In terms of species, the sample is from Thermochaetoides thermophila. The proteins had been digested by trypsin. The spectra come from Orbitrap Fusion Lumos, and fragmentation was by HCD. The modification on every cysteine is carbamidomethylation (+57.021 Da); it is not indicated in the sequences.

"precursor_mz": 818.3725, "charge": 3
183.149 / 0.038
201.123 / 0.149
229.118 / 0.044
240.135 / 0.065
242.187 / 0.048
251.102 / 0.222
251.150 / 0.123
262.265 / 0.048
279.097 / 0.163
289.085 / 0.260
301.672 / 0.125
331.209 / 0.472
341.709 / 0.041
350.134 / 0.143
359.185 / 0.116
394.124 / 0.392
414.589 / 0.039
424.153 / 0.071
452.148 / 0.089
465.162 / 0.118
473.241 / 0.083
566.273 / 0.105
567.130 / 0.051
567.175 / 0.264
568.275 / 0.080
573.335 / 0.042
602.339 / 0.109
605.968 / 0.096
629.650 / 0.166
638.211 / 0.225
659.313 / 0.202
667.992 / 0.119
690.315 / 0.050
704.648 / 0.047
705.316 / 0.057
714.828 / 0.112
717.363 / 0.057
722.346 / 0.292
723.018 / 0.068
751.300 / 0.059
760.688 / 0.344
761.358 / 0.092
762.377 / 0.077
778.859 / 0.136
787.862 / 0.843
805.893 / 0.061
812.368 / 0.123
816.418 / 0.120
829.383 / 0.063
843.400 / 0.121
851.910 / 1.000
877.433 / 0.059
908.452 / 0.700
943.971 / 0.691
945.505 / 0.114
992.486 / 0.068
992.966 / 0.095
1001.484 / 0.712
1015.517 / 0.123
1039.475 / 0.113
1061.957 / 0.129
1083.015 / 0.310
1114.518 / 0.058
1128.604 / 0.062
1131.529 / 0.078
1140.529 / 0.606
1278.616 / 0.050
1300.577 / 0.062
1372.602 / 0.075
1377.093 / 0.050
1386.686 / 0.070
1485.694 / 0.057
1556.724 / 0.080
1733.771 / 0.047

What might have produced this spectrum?
(+42.01)-MDYDALKEQWGEVEDRDGVR (0.99)

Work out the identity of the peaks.
201.123: internal EV-CO | 229.118: internal EV | 242.187: internal LK | 251.102: internal DY-CO | 279.097: internal DY | 289.085: b_2 | 301.672: y_5^2 | 331.209: y_3 | 350.134: internal YDA | 359.185: y_6^2 | 394.124: internal DYD | 424.153: a_3 | 452.148: b_3 | 465.162: internal DYDA | 473.241: y_8^2 | 566.273: y_10^2 | 567.175: b_4 | 602.339: y_5 | 638.211: b_5 | 659.313: y_11^2 | 667.992: y_17^3 | 714.828: y_12-NH3^2 | 717.363: y_6 | 722.346: y_18^3 | 751.300: b_6 | 760.688: y_19^3 | 778.859: y_13-H2O^2 | 787.862: y_13^2 | 812.368: precursor-H2O^3 | 829.383: y_7-NH3 | 843.400: y_14-NH3^2 | 851.910: y_14^2 | 908.452: y_15^2 | 943.971: y_16^2 | 992.486: y_17-H2O^2 | 992.966: y_17-NH3^2 | 1001.484: y_17^2 | 1061.957: b_17^2 | 1083.015: y_18^2 | 1114.518: y_10-NH3 | 1131.529: y_10 | 1140.529: y_19^2